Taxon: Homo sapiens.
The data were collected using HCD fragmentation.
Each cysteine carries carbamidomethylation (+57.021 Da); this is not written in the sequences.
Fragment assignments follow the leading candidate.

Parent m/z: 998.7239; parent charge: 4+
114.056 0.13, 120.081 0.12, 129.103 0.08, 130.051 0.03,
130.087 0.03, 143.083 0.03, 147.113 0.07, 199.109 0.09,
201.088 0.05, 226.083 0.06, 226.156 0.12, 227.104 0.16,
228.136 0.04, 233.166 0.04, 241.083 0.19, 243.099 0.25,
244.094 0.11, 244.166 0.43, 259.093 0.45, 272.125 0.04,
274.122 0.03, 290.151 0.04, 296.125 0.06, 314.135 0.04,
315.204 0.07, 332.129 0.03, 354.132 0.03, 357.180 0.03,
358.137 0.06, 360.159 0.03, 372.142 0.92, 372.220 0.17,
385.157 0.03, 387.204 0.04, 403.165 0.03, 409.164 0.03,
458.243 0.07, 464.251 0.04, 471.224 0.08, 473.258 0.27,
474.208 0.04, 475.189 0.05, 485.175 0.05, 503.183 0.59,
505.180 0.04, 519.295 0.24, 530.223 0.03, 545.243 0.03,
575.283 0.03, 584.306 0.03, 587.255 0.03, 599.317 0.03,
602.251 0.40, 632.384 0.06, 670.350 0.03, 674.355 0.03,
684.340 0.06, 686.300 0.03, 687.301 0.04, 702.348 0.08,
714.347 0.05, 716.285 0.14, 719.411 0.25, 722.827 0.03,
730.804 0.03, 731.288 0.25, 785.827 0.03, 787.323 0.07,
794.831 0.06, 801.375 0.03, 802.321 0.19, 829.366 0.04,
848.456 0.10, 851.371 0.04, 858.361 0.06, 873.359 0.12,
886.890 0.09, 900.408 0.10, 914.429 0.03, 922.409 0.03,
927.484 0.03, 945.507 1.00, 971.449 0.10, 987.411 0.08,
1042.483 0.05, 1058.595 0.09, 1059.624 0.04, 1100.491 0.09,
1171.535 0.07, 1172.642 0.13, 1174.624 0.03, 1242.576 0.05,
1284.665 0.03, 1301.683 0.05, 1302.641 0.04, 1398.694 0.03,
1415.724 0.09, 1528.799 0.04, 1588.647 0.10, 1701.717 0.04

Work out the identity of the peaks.
y(1)+ 147.113; y(2)+ 244.166; y(3)+ 315.204; y(5)+ 519.295; y(6)+ 632.384; y(7)+ 719.411; y(8)+ 848.456; y(9)+ 945.507; y(9)++ 473.258; y(10)+ 1058.595; y(11)+ 1172.642; y(12)+ 1301.683; y(13)+ 1415.724; y(14)+ 1528.799; b(1)+ 114.056; b(2)+ 243.099; b(3)+ 372.142; b(4)+ 503.183; b(5)+ 602.251; b(6)+ 731.288; b(14)+ 1588.647; b(14)++ 794.831; b(15)++ 851.371; b(16)++ 886.890; b(17)++ 922.409; y(1)-H2O+ 129.103; y(1)-NH3+ 130.087; y(2)-H2O+ 226.156; y(9)-H2O++ 464.251; y(13)-NH3+ 1398.694; b(3)-H2O+ 354.132; b(4)-H2O+ 485.175; b(14)-H2O++ 785.827; a(4)+ 475.189; internal-AA 143.083; internal-PE-CO 199.109; internal-EA 201.088; internal-NE-H2O 226.083; internal-PE 227.104; internal-LN 228.136; internal-EE-H2O 241.083; internal-NE 244.094; internal-EE 259.093; internal-EAA 272.125; internal-MAA 274.122; internal-AAF 290.151; internal-PES-H2O 296.125; internal-PES 314.135; internal-AEM 332.129; internal-LNE 357.180; internal-NEN 358.137; internal-EMV 360.159; internal-AAEM 403.165; internal-LNEN 471.224; internal-EDER 530.223; immonium F 120.081

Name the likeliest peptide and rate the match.
[Acetyl]-AEEMVEAAGEDERELAAEMAAAFLNENLPESIFGAPK 0.99

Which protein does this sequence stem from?
Splicing factor 3B subunit 3 (SF3B3, Q15393), residues 820 to 856.